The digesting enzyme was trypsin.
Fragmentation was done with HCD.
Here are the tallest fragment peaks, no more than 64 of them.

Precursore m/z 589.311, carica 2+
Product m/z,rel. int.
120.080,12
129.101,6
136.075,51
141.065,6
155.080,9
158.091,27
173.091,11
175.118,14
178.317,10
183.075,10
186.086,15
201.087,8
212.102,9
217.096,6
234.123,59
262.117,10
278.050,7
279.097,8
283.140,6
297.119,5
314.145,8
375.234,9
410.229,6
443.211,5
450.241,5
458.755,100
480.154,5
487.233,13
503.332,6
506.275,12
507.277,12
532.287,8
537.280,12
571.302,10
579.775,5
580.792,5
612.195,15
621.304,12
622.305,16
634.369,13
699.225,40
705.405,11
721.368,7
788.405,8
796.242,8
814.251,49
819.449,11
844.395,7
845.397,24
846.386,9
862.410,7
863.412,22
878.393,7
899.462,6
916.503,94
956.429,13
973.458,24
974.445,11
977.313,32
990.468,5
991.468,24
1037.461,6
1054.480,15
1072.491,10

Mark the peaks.
120.080  F immonium
129.101  y1-H2O
234.123  a2
262.117  b2
283.140  int(PNA)
410.229  y7^2
450.241  y8-NH3^2
458.755  y8^2
503.332  y4
532.287  y9^2
580.792  precursor-NH3^2
634.369  y5
705.405  y6
819.449  y7
916.503  y8

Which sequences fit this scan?
NFPNAMVTRK (prob. 99%)

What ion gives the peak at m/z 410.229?
Ion y7^2 is the peak at m/z 410.229: the last 7 residues (NAMVTRK), charge 2+.

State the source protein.
Succinate-semialdehyde dehydrogenase (RHTO0S_04e07118g, A0A061AY13, Rhodotorula toruloides), residues 211 to 220; the same sequence is also encoded elsewhere (other genes: 2).

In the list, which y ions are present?
y4, y5, y6, y7, y8 and y9.

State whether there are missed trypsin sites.
1 missed: after R9.